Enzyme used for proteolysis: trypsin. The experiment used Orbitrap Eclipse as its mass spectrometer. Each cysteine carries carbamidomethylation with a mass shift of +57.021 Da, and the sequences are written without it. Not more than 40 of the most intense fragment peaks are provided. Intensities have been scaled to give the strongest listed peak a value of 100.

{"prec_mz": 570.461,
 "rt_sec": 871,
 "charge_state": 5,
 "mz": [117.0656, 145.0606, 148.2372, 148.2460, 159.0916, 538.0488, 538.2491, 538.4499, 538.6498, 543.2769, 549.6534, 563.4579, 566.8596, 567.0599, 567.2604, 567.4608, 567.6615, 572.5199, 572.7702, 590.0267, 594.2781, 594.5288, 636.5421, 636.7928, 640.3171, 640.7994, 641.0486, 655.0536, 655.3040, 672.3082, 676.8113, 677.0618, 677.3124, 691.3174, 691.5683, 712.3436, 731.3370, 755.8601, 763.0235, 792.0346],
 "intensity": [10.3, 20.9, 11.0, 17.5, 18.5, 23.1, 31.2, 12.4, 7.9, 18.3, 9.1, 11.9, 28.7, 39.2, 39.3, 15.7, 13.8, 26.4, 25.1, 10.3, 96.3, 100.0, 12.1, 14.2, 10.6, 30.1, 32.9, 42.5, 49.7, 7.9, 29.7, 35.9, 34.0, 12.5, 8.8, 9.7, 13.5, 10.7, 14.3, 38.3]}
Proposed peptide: SGSGWSSSRGPYESGSGHSSGLGHRESR
Match probability: 90%
Alternatives: none
PTMs: none; Share of listed intensity explained: 29%; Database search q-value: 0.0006; Protein: Hornerin (HRNR, Q86YZ3); Organism: Homo sapiens; Measured neutral mass: 2847.269 Da
Marked peaks:
117.07  a2
145.06  b2
159.09  imm W
543.28  y10^2
566.86  precursor-18^5
567.06  precursor-17^5
567.26  precursor-17^5 13C
567.46  precursor-17^5 13C2
567.66  precursor-17^5 13C3
640.32  y12^2
712.34  y14^2
755.86  y15^2
763.02  y22^3
792.03  y23^3